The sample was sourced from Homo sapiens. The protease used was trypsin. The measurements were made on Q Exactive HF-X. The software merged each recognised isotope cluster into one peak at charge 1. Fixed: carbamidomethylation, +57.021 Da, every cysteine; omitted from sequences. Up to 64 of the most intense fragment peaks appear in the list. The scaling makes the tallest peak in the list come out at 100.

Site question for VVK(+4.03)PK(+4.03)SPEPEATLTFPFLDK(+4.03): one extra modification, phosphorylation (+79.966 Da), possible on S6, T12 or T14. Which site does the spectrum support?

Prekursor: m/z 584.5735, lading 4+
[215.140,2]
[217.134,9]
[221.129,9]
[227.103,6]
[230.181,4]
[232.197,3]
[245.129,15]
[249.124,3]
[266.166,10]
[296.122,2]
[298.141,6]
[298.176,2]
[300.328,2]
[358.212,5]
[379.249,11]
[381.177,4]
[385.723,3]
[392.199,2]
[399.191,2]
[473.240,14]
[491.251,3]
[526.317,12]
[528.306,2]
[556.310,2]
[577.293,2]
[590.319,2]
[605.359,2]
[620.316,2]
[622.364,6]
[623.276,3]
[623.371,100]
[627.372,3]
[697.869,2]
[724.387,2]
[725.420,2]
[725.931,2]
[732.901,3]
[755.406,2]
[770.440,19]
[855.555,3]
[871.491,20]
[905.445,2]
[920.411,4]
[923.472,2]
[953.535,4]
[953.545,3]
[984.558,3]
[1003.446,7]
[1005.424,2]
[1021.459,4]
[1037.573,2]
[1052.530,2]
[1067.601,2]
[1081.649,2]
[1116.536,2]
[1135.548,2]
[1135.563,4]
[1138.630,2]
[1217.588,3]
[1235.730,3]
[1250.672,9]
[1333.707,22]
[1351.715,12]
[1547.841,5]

Modification at S6 explains b10²⁺ at 590.319, b8 at 953.535 and b11 at 1250.672; modification at T12 does not. Take y7 at 871.491, b11 at 1250.672 and b12 at 1351.715: this evidence fits S6 and not T14. Site: S6. Peptide: VVK(+4.03)PK(+4.03)S(+79.97)PEPEATLTFPFLDK(+4.03).

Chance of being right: 0.99
Annotation: 266.166 -> y2, 379.249 -> y3, 526.317 -> y4, 623.371 -> y5, 770.440 -> y6, 385.723 -> y6²⁺, 871.491 -> y7, 953.535 -> b8, 590.319 -> b10²⁺, 1250.672 -> b11, 1351.715 -> b12, 732.901 -> b13²⁺, 605.359 -> y5-H2O, 1067.601 -> y9-H2O, 855.555 -> b8-H3PO4, 1081.649 -> b10-H3PO4, 1333.707 -> b12-H2O, 627.372 -> b12-H3PO4²⁺, 724.387 -> b13-NH3²⁺, 1547.841 -> b14-H2O, 215.140 -> int(TL), 217.134 -> int(FP-CO), 221.129 -> int(TF-CO), 227.103 -> int(PE), 230.181 -> int(K(+4.03)P), 232.197 -> int(VK(+4.03)), 245.129 -> int(FP), 249.124 -> int(TF), 298.141 -> int(PEA), 358.212 -> int(PFL), 392.199 -> int(FPF), 399.191 -> int(PEAT), 473.240 -> int(PFLD), 623.276 -> int(PK(+4.03)S(+79.97)PE)